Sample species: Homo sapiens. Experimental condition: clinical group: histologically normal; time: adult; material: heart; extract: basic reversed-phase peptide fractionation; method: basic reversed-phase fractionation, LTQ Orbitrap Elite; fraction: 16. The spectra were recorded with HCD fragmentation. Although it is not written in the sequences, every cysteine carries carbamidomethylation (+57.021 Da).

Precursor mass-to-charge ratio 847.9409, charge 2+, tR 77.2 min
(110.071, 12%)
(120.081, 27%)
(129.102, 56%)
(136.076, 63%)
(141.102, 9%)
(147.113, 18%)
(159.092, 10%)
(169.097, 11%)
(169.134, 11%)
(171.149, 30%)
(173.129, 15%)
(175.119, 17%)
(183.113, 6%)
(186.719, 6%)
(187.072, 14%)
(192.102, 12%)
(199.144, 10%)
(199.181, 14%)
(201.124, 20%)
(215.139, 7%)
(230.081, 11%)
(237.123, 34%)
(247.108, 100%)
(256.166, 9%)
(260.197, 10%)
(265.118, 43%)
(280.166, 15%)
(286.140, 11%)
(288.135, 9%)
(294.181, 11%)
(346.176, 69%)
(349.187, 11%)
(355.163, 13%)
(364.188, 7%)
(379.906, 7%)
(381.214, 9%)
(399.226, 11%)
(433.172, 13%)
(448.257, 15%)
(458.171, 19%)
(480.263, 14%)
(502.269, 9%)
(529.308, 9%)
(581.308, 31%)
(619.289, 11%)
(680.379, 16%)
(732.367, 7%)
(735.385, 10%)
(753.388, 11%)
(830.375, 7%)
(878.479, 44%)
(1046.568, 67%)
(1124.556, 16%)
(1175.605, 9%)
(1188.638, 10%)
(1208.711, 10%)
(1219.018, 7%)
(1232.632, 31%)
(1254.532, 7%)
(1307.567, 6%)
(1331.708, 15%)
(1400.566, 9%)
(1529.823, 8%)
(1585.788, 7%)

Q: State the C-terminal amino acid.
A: Lysine (K).

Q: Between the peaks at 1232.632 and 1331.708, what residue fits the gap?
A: The observed gap, 99.076, agrees with the residue mass of valine (V), 99.068.

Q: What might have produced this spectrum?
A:
1. YTVVGEPAPTVTWFK (very high, 99%)

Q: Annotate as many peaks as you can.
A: y1 at 147.113 | y2 at 294.181 | y3 at 480.263 | y4 at 581.308 | y5 at 680.379 | y7 at 878.479 | y9 at 1046.568 | y10 at 1175.605 | y11 at 1232.632 | y12 at 1331.708 | b2 at 265.118 | b3 at 364.188 | y1-H2O at 129.102 | b2-H2O at 247.108 | b3-H2O at 346.176 | b5-H2O at 502.269 | a2 at 237.123 | internal-PA-CO at 141.102 | internal-PA at 169.097 | internal-VV-CO at 171.149 | internal-TV-CO at 173.129 | internal-TV-H2O at 183.113 | internal-GE at 187.072 | internal-VV at 199.144 | internal-TV at 201.124 | internal-VVG at 256.166 | internal-VGE at 286.140 | internal-TW at 288.135 | internal-GEPA at 355.163 | internal-PTVT at 399.226 | internal-PTVTWF at 732.367 | F immonium at 120.081 | Y immonium at 136.076 | W immonium at 159.092